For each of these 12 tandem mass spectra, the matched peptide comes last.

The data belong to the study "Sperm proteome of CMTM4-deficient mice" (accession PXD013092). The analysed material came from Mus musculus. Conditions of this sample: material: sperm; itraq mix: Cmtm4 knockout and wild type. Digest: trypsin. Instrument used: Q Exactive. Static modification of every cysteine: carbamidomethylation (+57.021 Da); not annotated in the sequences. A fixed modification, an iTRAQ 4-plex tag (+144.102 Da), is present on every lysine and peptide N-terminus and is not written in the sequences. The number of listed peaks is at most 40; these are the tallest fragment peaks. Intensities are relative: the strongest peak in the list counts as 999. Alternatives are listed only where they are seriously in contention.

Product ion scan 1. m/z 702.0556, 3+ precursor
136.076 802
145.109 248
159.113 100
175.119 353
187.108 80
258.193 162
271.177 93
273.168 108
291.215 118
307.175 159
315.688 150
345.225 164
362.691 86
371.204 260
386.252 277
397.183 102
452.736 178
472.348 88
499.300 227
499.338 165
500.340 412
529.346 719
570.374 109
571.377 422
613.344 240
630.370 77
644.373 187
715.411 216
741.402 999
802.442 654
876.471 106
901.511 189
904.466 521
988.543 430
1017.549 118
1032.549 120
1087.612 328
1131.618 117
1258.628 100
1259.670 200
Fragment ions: y1 (175.119), y5 (529.346), y6 (644.373), y7 (715.411), y8 (802.442), y9 (901.511), y10 (988.543), y11 (1087.612), b1 (258.193), b2 (345.225), b4 (499.300), b5 (613.344), b6 (741.402), b7 (904.466), b8 (1017.549), y2-NH3 (271.177), a7 (876.471), internal VS-CO (159.113), internal VS (187.108), internal PGNQ (397.183), immonium Y (136.076), cleaved tag (145.109)
Proposed sequence: ISPGNQYIVSVSADGAILR
Estimated confidence: 0.99

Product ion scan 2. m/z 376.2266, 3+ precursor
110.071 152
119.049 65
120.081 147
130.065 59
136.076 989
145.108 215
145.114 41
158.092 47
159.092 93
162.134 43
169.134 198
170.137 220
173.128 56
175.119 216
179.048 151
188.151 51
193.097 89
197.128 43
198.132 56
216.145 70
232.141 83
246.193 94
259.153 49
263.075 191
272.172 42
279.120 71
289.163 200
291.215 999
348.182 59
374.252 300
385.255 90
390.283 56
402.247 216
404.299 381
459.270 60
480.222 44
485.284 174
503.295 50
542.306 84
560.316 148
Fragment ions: y1 (291.215), y2 (404.299), b1 (232.141), b2 (289.163), b3 (402.247), b4 (503.295), b5 (560.316), b4-H2O (485.284), b5-H2O (542.306), a3 (374.252), immonium Y (136.076), cleaved tag (145.108)
Proposed sequence: SGLTGYIK
Estimated confidence: 0.99

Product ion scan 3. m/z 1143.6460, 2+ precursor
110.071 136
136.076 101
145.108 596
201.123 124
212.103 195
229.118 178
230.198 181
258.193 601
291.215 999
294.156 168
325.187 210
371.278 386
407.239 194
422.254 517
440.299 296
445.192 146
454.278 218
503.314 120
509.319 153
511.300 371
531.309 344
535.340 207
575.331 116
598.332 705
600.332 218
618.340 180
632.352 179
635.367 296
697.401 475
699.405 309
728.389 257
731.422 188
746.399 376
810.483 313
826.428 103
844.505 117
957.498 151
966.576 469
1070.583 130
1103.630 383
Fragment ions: y1 (291.215), y2 (454.278), y3 (511.300), y4 (598.332), y5 (697.401), y6 (810.483), y8 (966.576), y9 (1103.630), b1 (258.193), b2 (371.278), b3 (531.309), b4 (618.340), b5 (746.399), b7 (957.498), b8 (1070.583), b4-H2O (600.332), b5-H2O (728.389), b6-NH3 (826.428), a1 (230.198), a3 (503.314), internal PN (212.103), internal HGV (294.156), internal PNI (325.187), internal LHGV (407.239), internal PNILH (575.331), internal PNILHG (632.352), immonium H (110.071), immonium Y (136.076), cleaved tag (145.108)
Proposed sequence: IICSQPNILHGVIVSGYK
Estimated confidence: 0.99

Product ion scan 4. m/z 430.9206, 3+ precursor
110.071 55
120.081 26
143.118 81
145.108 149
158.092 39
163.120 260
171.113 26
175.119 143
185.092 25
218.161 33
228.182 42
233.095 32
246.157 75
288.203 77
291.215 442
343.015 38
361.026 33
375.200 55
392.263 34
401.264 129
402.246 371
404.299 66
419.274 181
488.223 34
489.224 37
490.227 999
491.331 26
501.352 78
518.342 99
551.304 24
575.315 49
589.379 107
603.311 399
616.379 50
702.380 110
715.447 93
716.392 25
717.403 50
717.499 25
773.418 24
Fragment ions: y1 (291.215), y2 (419.274), y3 (518.342), y4 (589.379), b1 (246.157), b2 (375.200), b3 (490.227), b4 (603.311), b5 (702.380), b6 (773.418), y2-H2O (401.264), y2-NH3 (402.246), a1 (218.161), a4 (575.315), internal VA-CO (143.118), internal VA (171.113), cleaved tag (145.108)
Proposed sequence: TEDIVAVQK
Estimated confidence: 0.99

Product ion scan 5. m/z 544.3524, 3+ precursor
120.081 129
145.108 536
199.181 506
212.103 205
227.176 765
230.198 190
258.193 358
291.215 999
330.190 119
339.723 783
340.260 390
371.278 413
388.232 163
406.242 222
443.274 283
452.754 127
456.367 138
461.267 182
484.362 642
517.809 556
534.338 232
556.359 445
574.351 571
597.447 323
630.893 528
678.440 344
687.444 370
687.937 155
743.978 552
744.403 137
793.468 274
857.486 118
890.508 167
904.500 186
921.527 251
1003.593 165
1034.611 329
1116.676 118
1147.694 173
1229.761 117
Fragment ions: y1 (291.215), y2 (406.242), y3 (678.440), y3++ (339.723), y4 (793.468), y5 (921.527), y5++ (461.267), y6 (1034.611), y6++ (517.809), y7 (1147.694), y7++ (574.351), y8++ (630.893), b1 (258.193), b2 (371.278), b3 (484.362), b4 (597.447), y2-H2O (388.232), y5-NH3 (904.500), y5-NH3++ (452.754), a1 (230.198), a3 (456.367), internal LL-CO (199.181), internal LL (227.176), internal LLL (340.260), cleaved tag (145.108)
Proposed sequence: LLLLLQDKDK
Estimated confidence: 0.99

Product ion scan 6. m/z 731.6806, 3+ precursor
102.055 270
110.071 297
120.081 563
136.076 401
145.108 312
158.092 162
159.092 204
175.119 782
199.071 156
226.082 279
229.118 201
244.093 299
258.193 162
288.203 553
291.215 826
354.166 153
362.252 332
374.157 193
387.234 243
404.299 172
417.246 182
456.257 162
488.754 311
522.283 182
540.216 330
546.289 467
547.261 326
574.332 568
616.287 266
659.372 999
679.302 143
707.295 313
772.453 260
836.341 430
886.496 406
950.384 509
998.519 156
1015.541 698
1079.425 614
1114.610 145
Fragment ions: y1 (175.119), y2 (288.203), y3 (417.246), y4 (546.289), y5 (659.372), y6 (772.453), y7 (886.496), y8 (1015.541), y9 (1114.610), b1 (258.193), b2 (387.234), b3 (547.261), b4 (707.295), b5 (836.341), b6 (950.384), b7 (1079.425), y1-NH3 (158.092), y8-NH3 (998.519), a4 (679.302), internal EN-H2O (226.082), internal EV (229.118), internal EN (244.093), immonium E (102.055), cleaved tag (145.108)
Proposed sequence: LECCENEVENIIEEIR
Estimated confidence: 0.99

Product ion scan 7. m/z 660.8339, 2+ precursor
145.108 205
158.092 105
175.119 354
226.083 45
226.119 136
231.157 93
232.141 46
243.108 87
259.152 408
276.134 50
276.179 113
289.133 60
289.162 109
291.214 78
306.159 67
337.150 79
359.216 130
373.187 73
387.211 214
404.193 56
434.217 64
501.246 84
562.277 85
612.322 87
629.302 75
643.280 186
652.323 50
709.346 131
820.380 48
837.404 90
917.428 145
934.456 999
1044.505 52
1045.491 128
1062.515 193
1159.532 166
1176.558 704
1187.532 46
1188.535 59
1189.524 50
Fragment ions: y1 (175.119), y2 (306.159), y3 (434.217), y4 (562.277), y5 (709.346), y6 (837.404), y7 (934.456), y8 (1062.515), b1 (259.152), b2 (387.211), b4 (612.322), y1-NH3 (158.092), y2-NH3 (289.133), y6-NH3 (820.380), y7-NH3 (917.428), y8-NH3 (1045.491), a1 (231.157), a2 (359.216), p-NH3++ (652.323), internal QP (226.119), internal QF (276.134), internal PQF (373.187), internal QFQ (404.193), internal QPQF (501.246), internal PQFQQ (629.302), cleaved tag (145.108)
Proposed sequence: NQPQFQQMR
Estimated confidence: 0.99

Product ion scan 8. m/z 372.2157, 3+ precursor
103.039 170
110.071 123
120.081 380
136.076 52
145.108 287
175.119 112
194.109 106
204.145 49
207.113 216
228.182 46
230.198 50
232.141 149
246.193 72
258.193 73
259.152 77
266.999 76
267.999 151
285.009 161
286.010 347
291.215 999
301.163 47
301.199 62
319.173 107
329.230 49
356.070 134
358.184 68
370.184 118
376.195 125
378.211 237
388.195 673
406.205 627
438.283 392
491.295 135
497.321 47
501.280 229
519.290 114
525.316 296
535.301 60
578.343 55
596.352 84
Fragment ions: y1 (291.215), y2 (438.283), y3 (525.316), y4 (596.352), b1 (232.141), b2 (319.173), b3 (406.205), b4 (519.290), y4-H2O (578.343), b2-H2O (301.163), b3-H2O (388.195), b4-H2O (501.280), a1 (204.145), a3 (378.211), a4 (491.295), immonium F (120.081), cleaved tag (145.108)
Proposed sequence: SSSIASFK
Estimated confidence: 0.99

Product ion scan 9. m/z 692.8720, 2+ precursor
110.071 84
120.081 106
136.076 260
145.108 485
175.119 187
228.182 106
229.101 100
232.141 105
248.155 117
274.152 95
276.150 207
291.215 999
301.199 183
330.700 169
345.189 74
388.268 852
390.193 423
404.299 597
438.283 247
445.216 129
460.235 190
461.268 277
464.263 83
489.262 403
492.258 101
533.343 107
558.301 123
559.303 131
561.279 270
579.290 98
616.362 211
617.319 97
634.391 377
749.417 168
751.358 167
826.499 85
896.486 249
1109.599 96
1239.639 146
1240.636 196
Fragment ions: y1 (291.215), y2 (404.299), y3 (533.343), y4 (634.391), y5 (749.417), y6 (896.486), y8 (1109.599), b1 (276.150), b2 (390.193), b3 (489.262), b5 (751.358), a1 (248.155), a3 (461.268), immonium F (120.081), cleaved tag (145.108)
Proposed sequence: MNVFDTELK
Estimated confidence: 0.99

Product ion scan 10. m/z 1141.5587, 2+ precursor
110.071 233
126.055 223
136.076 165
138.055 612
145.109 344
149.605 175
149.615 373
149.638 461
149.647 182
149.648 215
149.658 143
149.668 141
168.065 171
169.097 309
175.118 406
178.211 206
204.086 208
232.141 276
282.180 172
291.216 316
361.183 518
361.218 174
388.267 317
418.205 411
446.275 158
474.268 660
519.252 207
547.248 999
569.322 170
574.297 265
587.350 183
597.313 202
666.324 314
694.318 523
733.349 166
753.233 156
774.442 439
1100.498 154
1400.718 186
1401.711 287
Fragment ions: y1 (175.118), y3 (361.218), y6 (733.349), b1 (232.141), b2 (361.183), b3 (474.268), b4 (587.350), a3 (446.275), cleaved tag (145.109)
Proposed sequence: SEIIPMFSNLASDEQDSVR
Estimated confidence: 0.90

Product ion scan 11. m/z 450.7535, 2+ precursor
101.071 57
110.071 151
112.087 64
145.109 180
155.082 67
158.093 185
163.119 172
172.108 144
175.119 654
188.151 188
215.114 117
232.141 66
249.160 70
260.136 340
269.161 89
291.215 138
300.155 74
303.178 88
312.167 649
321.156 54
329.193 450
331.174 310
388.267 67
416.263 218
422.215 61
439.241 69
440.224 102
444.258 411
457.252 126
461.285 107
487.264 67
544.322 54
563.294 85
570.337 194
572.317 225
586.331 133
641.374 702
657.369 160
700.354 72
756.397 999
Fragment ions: y1 (175.119), y2 (232.141), y3 (329.193), y4 (457.252), y5 (570.337), y6 (641.374), b1 (260.136), b2 (331.174), b3 (444.258), b4 (572.317), y1-NH3 (158.093), y2-NH3 (215.114), y3-NH3 (312.167), y4-H2O (439.241), y4-NH3 (440.224), a2 (303.178), a3 (416.263), a4 (544.322), internal PG (155.082), immonium Q (101.071), immonium R-NH3 (112.087), cleaved tag (145.109)
Proposed sequence: DALQPGR
Estimated confidence: 0.99

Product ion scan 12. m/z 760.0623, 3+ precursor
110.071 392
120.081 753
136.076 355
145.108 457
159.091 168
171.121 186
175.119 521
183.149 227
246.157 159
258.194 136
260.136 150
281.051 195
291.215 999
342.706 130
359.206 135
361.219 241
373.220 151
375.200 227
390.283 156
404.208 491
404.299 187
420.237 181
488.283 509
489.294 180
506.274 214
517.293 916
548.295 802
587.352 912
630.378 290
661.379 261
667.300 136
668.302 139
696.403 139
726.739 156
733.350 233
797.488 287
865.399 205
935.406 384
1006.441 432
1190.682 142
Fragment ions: y1 (175.119), y3 (361.219), y6 (733.350), y8 (935.406), y9 (1006.441), b1 (246.157), b2 (375.200), b3 (488.283), b4 (587.352), b6 (797.488), immonium F (120.081), cleaved tag (145.108)
Proposed sequence: TEIVPLFTNLASDEQDSVR
Estimated confidence: 0.99